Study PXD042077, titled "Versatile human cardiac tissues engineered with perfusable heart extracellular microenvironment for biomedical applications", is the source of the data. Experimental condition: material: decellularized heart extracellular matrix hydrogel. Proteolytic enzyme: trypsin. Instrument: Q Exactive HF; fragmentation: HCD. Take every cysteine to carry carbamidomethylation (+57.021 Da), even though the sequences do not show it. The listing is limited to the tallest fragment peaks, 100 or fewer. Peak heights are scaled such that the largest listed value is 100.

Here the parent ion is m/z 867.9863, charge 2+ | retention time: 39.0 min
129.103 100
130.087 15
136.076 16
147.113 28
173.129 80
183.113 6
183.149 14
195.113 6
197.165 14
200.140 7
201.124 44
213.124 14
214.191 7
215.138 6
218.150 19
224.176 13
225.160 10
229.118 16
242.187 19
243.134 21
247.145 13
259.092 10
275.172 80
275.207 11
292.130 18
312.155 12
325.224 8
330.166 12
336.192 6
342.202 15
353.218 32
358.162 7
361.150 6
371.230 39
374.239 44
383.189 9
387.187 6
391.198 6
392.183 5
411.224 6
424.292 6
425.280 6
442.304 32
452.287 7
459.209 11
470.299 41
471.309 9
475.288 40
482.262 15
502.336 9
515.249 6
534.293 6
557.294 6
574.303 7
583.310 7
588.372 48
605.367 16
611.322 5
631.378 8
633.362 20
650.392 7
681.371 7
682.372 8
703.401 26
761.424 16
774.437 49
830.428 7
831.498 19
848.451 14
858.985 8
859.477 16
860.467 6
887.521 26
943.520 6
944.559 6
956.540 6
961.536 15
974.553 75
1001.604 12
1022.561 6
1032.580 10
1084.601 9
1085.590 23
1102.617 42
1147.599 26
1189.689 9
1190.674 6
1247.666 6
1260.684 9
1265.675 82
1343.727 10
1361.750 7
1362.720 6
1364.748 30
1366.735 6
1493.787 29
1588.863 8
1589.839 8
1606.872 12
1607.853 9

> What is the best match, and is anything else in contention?
- KLEVYQSIADLTVGAK [very high, 99%]

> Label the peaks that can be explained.
y1-H2O (129.103); y1-NH3 (130.087); imm(Y) (136.076); y1 (147.113); y2-H2O (200.140); y2-NH3 (201.124); a2 (214.191); internal LT (215.138); y2 (218.150); b2-H2O (224.176); b2-NH3 (225.160); internal EV (229.118); b2 (242.187); internal LE (243.134); y3 (275.172); internal YQ (292.130); internal DLT-H2O (312.155); internal DLT (330.166); internal LEV (342.202); b3-H2O (353.218); b3 (371.230); y4 (374.239); internal SIAD (387.187); internal VYQ (391.198); internal EVY (392.183); a4 (442.304); b4-H2O (452.287); b4 (470.299); y5 (475.288); b10^2 (574.303); y6 (588.372); a5 (605.367); b5 (633.362); b12^2 (681.371); y7 (703.401); b6 (761.424); y8 (774.437); b7 (848.451); parent-H2O^2 (858.985); parent-NH3^2 (859.477); y9 (887.521); b8-H2O (943.520); y10-H2O (956.540); b8 (961.536); y10 (974.553); b9 (1032.580); y11-H2O (1084.601); y11-NH3 (1085.590); y11 (1102.617); b10 (1147.599); y12-H2O (1247.666); b11 (1260.684); y12 (1265.675); b12-H2O (1343.727); y13 (1364.748); y14 (1493.787); b15 (1588.863); y15-NH3 (1589.839); y15 (1606.872)

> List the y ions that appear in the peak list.
y1, y2, y3, y4, y5, y6, y7, y8, y9, y10, y11, y12, y13, y14 and y15.

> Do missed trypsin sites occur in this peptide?
Yes; the enzyme missed 1, after K1.